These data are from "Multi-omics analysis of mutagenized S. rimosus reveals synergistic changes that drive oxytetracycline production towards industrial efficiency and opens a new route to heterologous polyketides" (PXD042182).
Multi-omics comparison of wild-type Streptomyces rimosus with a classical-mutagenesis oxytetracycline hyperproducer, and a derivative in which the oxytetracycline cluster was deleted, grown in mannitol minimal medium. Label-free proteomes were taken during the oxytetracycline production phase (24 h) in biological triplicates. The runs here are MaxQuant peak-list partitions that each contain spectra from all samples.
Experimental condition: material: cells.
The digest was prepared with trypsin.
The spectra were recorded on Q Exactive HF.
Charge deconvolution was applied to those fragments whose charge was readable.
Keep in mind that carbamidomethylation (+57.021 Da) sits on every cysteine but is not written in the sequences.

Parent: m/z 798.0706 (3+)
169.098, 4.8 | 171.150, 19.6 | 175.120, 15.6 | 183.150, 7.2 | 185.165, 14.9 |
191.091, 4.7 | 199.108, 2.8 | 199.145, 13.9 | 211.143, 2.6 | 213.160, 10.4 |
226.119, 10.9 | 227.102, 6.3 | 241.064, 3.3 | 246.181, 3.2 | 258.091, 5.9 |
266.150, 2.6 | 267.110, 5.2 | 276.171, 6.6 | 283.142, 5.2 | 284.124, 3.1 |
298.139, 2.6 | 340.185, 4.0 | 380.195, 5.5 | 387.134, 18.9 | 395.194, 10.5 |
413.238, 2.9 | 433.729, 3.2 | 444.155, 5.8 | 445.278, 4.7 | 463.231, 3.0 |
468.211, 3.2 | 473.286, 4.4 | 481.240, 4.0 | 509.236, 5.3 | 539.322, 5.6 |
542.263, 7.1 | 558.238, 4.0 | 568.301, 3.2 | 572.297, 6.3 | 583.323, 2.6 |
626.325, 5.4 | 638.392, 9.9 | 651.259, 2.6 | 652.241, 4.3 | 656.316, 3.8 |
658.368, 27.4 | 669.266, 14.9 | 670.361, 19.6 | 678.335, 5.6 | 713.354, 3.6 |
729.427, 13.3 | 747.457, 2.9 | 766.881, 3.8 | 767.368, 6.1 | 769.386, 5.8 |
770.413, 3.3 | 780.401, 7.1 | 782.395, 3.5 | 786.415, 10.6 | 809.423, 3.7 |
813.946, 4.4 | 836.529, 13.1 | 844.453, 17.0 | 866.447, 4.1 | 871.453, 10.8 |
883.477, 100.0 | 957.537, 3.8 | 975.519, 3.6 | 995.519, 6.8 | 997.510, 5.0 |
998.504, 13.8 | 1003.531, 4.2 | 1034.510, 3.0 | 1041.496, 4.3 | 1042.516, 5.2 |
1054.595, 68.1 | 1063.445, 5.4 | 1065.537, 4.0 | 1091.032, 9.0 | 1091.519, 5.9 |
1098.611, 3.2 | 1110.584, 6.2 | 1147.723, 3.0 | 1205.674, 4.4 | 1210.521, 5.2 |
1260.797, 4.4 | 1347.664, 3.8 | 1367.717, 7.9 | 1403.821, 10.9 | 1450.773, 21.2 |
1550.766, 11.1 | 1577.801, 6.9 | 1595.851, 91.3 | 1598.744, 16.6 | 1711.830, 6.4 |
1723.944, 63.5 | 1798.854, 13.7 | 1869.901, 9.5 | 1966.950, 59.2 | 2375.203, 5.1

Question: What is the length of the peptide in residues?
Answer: It contains 23 residues.

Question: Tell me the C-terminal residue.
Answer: Lysine (K)

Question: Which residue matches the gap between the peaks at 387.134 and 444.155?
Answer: The observed gap, 57.021, agrees with the residue mass of glycine (G), 57.021.

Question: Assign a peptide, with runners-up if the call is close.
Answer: {"CPEGPQPPAEFKPIDGGGLAQVK": 0.99}

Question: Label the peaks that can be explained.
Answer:
mz,ion
1054.60,y11
1723.94,y17
670.36,internal PPAEFK
387.13,b3
844.45,y9
669.27,b6
729.43,y8
395.19,internal PPAE
542.26,internal PPAEF
258.09,b2
444.16,b4
380.20,internal GPQP
1063.45,b10
509.24,internal PEGPQ
283.14,internal GPQ
1210.52,b11
445.28,y4
813.95,y16²⁺
652.24,b6-NH3
1003.53,y20²⁺
957.54,y10
246.18,y2
284.12,internal PEG
651.26,b6-H2O
266.15,internal PPA
298.14,internal PAE

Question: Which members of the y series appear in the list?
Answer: y2, y4, y8, y9, y10, y11, y16, y17 and y20.

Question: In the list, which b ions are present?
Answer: b2, b3, b4, b6, b10 and b11.